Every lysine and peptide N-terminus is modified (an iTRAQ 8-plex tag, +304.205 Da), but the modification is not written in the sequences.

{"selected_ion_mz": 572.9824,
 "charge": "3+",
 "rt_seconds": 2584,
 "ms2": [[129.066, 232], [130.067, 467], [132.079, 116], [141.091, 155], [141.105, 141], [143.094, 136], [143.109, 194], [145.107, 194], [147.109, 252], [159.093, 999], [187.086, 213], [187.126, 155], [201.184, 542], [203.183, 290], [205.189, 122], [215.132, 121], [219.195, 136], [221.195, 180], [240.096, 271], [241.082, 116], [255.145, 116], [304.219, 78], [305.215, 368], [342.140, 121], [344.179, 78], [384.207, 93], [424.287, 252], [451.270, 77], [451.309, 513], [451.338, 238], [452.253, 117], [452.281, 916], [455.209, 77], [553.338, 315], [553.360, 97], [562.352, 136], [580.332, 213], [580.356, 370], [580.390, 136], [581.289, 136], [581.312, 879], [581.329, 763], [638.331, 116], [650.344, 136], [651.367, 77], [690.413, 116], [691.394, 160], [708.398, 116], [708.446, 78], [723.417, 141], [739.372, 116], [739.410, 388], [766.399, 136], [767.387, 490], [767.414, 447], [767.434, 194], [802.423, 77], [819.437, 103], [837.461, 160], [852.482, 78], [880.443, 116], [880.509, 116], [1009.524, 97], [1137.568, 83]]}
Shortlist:
* FEWIEQEK - firm
Formula: C66[13C]14H121N17[15N]2O22
Precursor error: -5.3 ppm
Matched intensity: 44%
Bond coverage: 7 of 7
Protein match: DNA-directed RNA polymerase subunit Rpo7 (rpo7, A0A097QSX0)
Position in protein: 173-180
Observed mass: 1715.925 Da
Order taken from the database: none
Interpreted peaks: 159.093 (immonium W), 452.281 (b1), 581.329 (b2), 451.309 (y1), 767.414 (b3), 739.410 (a3), 580.356 (y2), 305.215 (tag ion), 553.338 (a2), 424.287 (a1), 691.394 (y3-17), 837.461 (y4), 562.352 (y2-18), 690.413 (y3-18), 708.398 (y3), 880.509 (b4), 819.437 (y4-18), 1009.524 (b5), 1137.568 (b6), 852.482 (a4)

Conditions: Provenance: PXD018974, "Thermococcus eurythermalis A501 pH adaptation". This one is from Thermococcus eurythermalis. Digestion was done with trypsin. The instrument used was TripleTOF 5600.